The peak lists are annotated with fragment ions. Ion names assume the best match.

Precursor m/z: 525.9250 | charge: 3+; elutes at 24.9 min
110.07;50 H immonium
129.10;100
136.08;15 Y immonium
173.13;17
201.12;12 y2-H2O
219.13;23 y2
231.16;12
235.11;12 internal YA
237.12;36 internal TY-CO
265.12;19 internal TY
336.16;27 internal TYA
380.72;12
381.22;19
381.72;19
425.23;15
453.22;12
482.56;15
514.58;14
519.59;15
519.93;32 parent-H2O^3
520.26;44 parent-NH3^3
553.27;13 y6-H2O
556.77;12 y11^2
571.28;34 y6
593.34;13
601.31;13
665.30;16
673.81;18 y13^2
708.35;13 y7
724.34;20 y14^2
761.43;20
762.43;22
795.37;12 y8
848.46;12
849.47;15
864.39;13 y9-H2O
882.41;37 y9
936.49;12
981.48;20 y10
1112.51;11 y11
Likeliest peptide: KTYAMVSSHSAGHSL
Assignment confidence: 99%
PTMs: none | Molecular formula: C67H106N20O22S | Calculated mass: 1574.7511 Da | Precursor error: +1.3 ppm | Intensity explained: 56% | Protein: Tuftelin (TUFT1, Q9NNX1) | Precursor neutral mass: 1574.753 Da | Residues the ladder does not order: Y3-A4, S10-H13, S14-L15

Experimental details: The biological source of the sample is Homo sapiens. The fragments were produced by HCD.